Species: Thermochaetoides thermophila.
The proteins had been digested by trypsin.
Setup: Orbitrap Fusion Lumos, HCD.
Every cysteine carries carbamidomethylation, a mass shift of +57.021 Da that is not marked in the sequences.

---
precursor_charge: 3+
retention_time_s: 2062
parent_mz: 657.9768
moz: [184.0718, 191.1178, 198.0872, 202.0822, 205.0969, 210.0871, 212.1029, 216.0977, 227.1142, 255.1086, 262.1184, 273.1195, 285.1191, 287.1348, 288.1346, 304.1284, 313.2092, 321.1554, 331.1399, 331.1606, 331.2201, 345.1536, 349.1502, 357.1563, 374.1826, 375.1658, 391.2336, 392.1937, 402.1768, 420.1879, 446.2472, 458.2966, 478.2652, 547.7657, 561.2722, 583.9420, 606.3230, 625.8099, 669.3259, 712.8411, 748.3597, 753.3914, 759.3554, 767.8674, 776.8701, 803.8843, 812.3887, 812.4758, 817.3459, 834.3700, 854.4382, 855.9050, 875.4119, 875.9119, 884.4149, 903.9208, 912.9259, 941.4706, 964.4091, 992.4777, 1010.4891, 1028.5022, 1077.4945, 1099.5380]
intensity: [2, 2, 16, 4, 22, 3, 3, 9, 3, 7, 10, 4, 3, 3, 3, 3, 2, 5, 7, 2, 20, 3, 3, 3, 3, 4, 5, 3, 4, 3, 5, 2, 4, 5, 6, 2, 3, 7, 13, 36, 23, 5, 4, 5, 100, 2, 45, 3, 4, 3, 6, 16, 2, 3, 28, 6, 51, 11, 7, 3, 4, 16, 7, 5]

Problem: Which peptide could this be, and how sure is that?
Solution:
1) FGGSAGASSGVLFSADDDRR, 99%

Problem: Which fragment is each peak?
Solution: {"int. GGS-H2O": 184.07, "int. GSA-H2O": 198.09, "int. GGS": 202.08, "b2+": 205.10, "int. GSA": 216.10, "b3+": 262.12, "int. GGSA": 273.12, "int. SAGA": 287.13, "y2-H2O+": 313.21, "a4+": 321.16, "b4-H2O+": 331.14, "int. SSGV": 331.16, "y2+": 331.22, "b4+": 349.15, "a5+": 392.19, "b5-H2O+": 402.18, "b5+": 420.19, "y3+": 446.25, "y9++": 547.77, "y4+": 561.27, "y11++": 625.81, "y12++": 669.33, "y13++": 712.84, "y14++": 748.36, "y15-H2O++": 767.87, "y15++": 776.87, "y16++": 812.39, "y7-NH3+": 817.35, "y7+": 834.37, "y17++": 855.91, "y18-H2O++": 875.41, "y18-H2O++ isotope": 875.91, "y18++": 884.41, "y19-H2O++": 903.92, "y19++": 912.93, "y8-NH3+": 964.41, "y9-NH3+": 1077.49}

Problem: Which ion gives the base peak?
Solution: m/z 776.8701 is identified as y15++, representing the last 15 residues (GASSGVLFSADDDRR), charge 2+.

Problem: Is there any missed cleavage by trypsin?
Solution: No cut occurred after R19, so the count is 1.